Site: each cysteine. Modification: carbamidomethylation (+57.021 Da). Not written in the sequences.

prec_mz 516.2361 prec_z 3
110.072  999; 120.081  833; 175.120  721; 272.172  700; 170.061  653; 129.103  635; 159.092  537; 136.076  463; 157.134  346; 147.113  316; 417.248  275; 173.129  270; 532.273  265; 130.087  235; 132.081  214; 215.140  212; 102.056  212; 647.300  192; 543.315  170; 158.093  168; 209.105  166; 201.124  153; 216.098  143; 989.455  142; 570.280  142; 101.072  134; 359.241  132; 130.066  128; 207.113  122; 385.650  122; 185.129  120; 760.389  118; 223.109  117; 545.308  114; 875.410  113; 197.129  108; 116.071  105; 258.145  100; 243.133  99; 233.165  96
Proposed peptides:
  WYAHNDLDDLER (99%)
Modified residues: none | Error: +1.1 ppm | Matched intensity: 40% | Bond coverage: 7 of 11 | Source protein: serine C-palmitoyltransferase (NCU06870, Q7S0A8) | Species: Neurospora crassa | Measured neutral mass: 1545.686 Da
Fragment annotation: imm(E) = 102.06, imm(H) = 110.07, imm(Y) = 136.08, y1-NH3 = 158.09, imm(W) = 159.09, y1 = 175.12, b6-NH3++ = 385.65, y3 = 417.25, y4 = 532.27, y5 = 647.30, y6 = 760.39, y7 = 875.41, y8 = 989.46

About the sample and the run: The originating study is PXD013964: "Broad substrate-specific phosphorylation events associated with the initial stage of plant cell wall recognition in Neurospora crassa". Sample organism: Neurospora crassa. The sample: strain: FGSC 2489; genotype: wild type; medium: Vogel's salts, pre-grown on 2% sucrose; treatment: D-xylose; dose: 2 mM; time: 2 minute. enzyme=trypsin. The instrument was Q Exactive.